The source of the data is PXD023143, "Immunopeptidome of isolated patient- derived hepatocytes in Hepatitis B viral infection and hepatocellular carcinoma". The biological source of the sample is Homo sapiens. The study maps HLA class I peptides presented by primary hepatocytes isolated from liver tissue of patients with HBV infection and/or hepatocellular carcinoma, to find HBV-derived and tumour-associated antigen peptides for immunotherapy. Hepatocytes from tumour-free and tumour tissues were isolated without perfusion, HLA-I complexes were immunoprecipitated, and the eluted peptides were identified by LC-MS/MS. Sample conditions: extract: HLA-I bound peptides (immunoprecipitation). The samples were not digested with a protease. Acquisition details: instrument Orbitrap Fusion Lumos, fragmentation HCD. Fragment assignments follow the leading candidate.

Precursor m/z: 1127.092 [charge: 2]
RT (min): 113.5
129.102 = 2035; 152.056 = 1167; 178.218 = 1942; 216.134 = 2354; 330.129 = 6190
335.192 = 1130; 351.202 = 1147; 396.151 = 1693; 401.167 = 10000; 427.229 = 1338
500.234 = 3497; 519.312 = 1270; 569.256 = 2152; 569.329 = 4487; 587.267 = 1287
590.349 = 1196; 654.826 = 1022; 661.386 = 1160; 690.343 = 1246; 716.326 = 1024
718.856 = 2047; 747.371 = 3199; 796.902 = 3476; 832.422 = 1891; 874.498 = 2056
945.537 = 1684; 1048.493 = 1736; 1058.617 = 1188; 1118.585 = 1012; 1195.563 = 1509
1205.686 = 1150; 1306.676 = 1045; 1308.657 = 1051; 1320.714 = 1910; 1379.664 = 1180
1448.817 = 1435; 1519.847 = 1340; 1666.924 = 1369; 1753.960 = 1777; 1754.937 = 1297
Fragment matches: [(335.192, "y3"), (519.312, "y5"), (590.349, "y6"), (661.386, "y7"), (874.498, "y10"), (945.537, "y11"), (1058.617, "y12"), (1205.686, "y13"), (1320.714, "y14"), (1448.817, "y15"), (1519.847, "y16"), (1666.924, "y17"), (1753.960, "y18"), (330.129, "b3"), (401.167, "b4"), (500.234, "b5"), (587.267, "b6"), (1048.493, "b10"), (1195.563, "b11"), (1308.657, "b12"), (654.826, "b12^2"), (690.343, "b13^2"), (718.856, "b14^2"), (747.371, "b15^2"), (796.902, "b16^2"), (832.422, "b17^2"), (569.256, "b6-H2O"), (716.326, "b7-H2O"), (1118.585, "precursor-NH3^2"), (216.134, "internal SK")]
Ranking:
- (ac)-TDAAVSFAKDFLAGGVAAAISKT - 99%
Formula: C101H161N25O33; Bonds covered: 17 of 22; From protein: ADP/ATP translocase 2 (SLC25A5, P05141)